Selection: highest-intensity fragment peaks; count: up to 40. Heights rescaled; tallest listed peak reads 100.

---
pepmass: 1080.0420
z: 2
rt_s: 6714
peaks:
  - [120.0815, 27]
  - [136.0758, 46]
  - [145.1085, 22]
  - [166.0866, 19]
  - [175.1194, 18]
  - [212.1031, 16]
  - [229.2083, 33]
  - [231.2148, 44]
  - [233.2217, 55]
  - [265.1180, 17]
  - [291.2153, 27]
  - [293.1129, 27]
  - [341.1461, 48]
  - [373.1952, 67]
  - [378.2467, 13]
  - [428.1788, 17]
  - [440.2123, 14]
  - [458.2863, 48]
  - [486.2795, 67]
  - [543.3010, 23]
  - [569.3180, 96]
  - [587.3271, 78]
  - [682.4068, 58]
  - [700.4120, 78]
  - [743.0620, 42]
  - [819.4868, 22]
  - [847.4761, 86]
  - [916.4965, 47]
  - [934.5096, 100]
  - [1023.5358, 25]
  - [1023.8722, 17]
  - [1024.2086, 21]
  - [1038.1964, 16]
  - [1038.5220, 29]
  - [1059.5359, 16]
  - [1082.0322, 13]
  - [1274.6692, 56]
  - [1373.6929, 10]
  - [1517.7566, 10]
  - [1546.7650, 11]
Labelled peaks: [(166.0866, "y_1"), (373.1952, "b_3"), (486.2795, "b_4"), (587.3271, "b_5"), (700.4120, "b_6"), (847.4761, "b_7"), (934.5096, "b_8"), (1517.7566, "b_14"), (569.3180, "b_5-18"), (682.4068, "b_6-18"), (916.4965, "b_8-18"), (458.2863, "a_4"), (819.4868, "a_7"), (212.1031, "int(PN)"), (265.1180, "int(YE-28)"), (293.1129, "int(YE)"), (341.1461, "int(PNE)"), (428.1788, "int(SPNE)"), (440.2123, "int(PNEV)"), (120.0815, "imm F"), (136.0758, "imm Y"), (145.1085, "tag ion")]
Proposed peptide: (itraq4)-GGNITLFSPNEVSGLYEAF 0.99
Modifications: an iTRAQ 4-plex tag on the N-terminus
Mass error: -0.5 ppm
Bonds covered: 8 of 18
Neutral mass: 2158.069 Da
Specificity: one end was not made by the enzyme
Order not fixed by the main ion series: G1-N3, P9-G14, L15-A18

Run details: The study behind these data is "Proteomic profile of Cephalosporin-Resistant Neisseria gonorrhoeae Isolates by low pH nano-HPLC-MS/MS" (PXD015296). Species of origin: Neisseria gonorrhoeae. Recorded for this sample: material: cells; medium: GC agar; time: 20 h growth; extract: whole-cell lysate, tryptic peptides; itraq channels: reference strain ATCC 49226 (114) and three cephalosporin-resistant clinical isolates (115, 116, 117). The digesting enzyme was trypsin. Instrument = Q Exactive.